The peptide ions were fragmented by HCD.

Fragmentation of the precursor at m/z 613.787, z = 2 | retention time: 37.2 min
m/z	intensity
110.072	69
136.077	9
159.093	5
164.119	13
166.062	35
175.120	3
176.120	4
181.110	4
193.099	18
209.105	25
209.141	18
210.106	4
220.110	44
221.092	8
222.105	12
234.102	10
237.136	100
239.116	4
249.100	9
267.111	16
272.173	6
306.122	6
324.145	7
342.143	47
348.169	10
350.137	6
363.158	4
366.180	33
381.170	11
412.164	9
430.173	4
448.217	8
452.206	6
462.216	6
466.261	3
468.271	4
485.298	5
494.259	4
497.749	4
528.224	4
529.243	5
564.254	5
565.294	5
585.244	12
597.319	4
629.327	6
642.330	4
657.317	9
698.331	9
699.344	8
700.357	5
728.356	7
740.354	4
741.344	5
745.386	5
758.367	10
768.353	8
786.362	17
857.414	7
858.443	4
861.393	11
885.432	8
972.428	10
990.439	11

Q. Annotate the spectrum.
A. 342.14 (y(3)), 528.22 (y(4)), 585.24 (y(5)), 698.33 (y(6)), 861.39 (y(7)), 990.44 (y(8)), 564.25 (y(9)^2+), 237.14 (b(2)), 366.18 (b(3)), 529.24 (b(4)), 642.33 (b(5)), 699.34 (b(6)), 885.43 (b(7)), 972.43 (y(8)-H2O), 348.17 (b(3)-H2O), 209.14 (a(2)), 181.11 (int. HA-CO), 209.11 (int. HA), 239.12 (int. HE-CO), 249.10 (int. HE-H2O), 267.11 (int. HE), 324.15 (int. WH), 381.17 (int. GWH), 412.16 (int. HEY-H2O), 430.17 (int. HEY), 452.21 (int. GWHA), 110.07 (immonium H), 136.08 (immonium Y), 159.09 (immonium W)

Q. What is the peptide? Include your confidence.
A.
1) VHEYLGWHAD - firm